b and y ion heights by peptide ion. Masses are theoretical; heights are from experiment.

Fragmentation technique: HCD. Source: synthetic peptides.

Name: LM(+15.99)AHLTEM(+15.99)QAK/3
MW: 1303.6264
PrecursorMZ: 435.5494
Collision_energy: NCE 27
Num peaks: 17
147.113 273 y1
218.150 63 y2
235.115 42 b4++
261.127 90 b2
291.657 43 b5++
342.181 53 b6++
362.171 52 y6++
469.223 234 b4
487.242 251 y8++
493.244 119 y4
522.761 403 y9++
582.307 90 b5
596.278 999 y10++
622.286 185 y5
723.334 306 y6
836.418 124 y7
973.477 44 y8

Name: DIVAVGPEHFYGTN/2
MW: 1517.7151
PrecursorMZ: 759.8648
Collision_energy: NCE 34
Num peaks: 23
133.061 316 y1
229.118 940 b2
234.108 86 y2
291.130 47 y3
328.187 999 b3
399.224 601 b4
454.193 20 y4
482.712 6 y8++
498.292 37 b5
511.222 71 y9++
555.314 15 b6
560.757 15 y10++
601.262 28 y5
867.363 9 y7
918.468 30 b9
964.416 91 y8
1021.437 284 y9
1065.536 29 b10
1120.506 93 y10
1191.543 80 y11
1228.600 22 b11
1285.621 11 b12
1290.611 19 y12

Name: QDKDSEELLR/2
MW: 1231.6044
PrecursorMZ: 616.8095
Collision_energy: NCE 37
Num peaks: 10
175.119 535 y1
288.203 152 y2
401.287 189 y3
495.267 105 y8++
530.330 296 y4
659.372 258 y5
746.404 999 y6
861.431 936 y7
989.526 391 y8
1104.553 61 y9

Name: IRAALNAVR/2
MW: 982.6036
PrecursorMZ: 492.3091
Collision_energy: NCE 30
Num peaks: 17
175.119 928 y1
270.192 232 b2
274.187 17 y2
320.200 75 b6++
341.230 23 b3
345.224 55 y3
355.719 138 b7++
412.267 20 b4
435.767 150 y8++
459.267 97 y4
525.351 66 b5
572.352 150 y5
639.394 221 b6
643.389 275 y6
710.431 658 b7
714.426 999 y7
809.499 513 b8

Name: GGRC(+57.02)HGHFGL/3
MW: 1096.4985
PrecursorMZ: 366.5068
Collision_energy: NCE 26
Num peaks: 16
132.102 207 y1
189.123 134 y2
271.151 9 b3
284.624 19 b5++
313.135 32 b6++
336.192 24 y3
381.664 999 b7++
431.182 13 b4
455.198 154 b8++
483.709 407 b9++
492.235 7 y8++
520.746 8 y9++
530.272 37 y5
568.241 67 b5
625.262 175 b6
762.321 54 b7

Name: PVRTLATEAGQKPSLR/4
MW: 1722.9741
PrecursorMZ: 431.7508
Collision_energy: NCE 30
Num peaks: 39
175.119 67 y1
177.118 12 b3++
197.128 16 b2
227.642 42 b4++
236.648 158 y4++
284.184 81 b5++
288.203 19 y2
300.695 45 y5++
319.703 108 b6++
353.230 30 b3
362.868 18 y10+++
364.724 11 y6++
370.227 59 b7++
375.235 89 y3
393.235 124 y7++
428.754 388 y8++
434.748 134 b8++
454.277 71 b4
470.267 64 b9++
472.288 999 y4
493.275 182 y9++
498.777 25 b10++
509.958 81 y14+++
542.981 296 y15+++
543.799 208 y10++
562.807 11 b11++
567.361 118 b5
579.317 98 y11++
600.383 131 y5
638.398 214 b6
728.441 26 y6
739.446 74 b7
785.463 51 y7
856.500 50 y8
868.489 99 b8
939.526 21 b9
985.543 10 y9
996.547 46 b10
1124.606 18 b11

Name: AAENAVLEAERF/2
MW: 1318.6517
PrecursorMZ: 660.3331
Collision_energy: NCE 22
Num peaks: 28
143.081 234 b2
166.086 28 y1
272.124 180 b3
322.187 207 y2
382.701 4 y6++
386.167 201 b4
432.235 8 y7++
451.230 190 y3
457.204 618 b5
467.753 4 y8++
522.267 422 y4
524.775 27 y9++
556.273 462 b6
577.794 391 b11++
589.296 184 y10++
624.815 33 y11++
651.310 718 y5
669.357 151 b7
764.394 999 y6
798.399 75 b8
863.462 539 y7
869.436 38 b9
934.499 149 y8
998.479 27 b10
1048.542 161 y9
1154.580 8 b11
1177.585 48 y10
1248.622 2 y11

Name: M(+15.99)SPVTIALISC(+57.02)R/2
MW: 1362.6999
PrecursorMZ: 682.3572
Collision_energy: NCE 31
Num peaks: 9
175.119 270 y1
235.075 385 b2
422.182 406 y3
535.266 145 y4
648.350 442 y5
719.387 826 y6
832.471 371 y7
933.519 999 y8
1129.640 864 y10